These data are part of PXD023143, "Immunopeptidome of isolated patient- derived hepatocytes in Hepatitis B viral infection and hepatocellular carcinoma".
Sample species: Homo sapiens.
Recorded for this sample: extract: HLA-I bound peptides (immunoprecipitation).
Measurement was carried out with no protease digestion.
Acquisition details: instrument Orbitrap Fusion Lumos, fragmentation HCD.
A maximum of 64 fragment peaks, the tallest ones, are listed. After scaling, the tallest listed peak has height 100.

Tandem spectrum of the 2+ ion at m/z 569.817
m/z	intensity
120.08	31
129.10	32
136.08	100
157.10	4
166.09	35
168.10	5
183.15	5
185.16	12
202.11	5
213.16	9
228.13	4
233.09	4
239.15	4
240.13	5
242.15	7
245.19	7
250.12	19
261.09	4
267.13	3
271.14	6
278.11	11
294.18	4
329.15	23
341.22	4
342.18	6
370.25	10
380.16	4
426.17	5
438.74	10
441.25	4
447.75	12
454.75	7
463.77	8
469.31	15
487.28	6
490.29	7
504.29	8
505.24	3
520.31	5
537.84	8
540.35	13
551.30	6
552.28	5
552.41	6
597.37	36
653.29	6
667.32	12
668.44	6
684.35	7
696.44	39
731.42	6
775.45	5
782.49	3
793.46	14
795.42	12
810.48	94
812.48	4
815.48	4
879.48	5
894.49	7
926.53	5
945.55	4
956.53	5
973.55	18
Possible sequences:
#1 KQIVAGVNYF (confidence 99%)
Elemental formula: C54H83N13O14 | Theoretical neutral mass: 1137.6182 Da | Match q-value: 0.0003 | From protein: Cystatin-C (CST3, P01034) | Position in protein: 80-89 | Organism: Homo sapiens | Precursor neutral mass: 1137.619 Da
Assigned peaks: {"F immonium": 120.08, "internal-GV-28": 129.10, "Y immonium": 136.08, "internal-GV": 157.10, "y1": 166.09, "internal-IV-28": 185.16, "internal-IV": 213.16, "internal-VAG": 228.13, "b2-18": 239.15, "b2-17": 240.13, "internal-QI": 242.15, "internal-NY-28": 250.12, "internal-GVN": 271.14, "internal-NY": 278.11, "y2": 329.15, "internal-QIV": 341.22, "internal-AGVN": 342.18, "b3": 370.25, "y3-17": 426.17, "b4": 469.31, "b9^2+": 487.28, "b5": 540.35, "b6": 597.37, "y6-17": 653.29, "a7": 668.44, "b7": 696.44, "a8": 782.49, "b8-17": 793.46, "b8": 810.48, "a9": 945.55, "b9-17": 956.53, "b9": 973.55}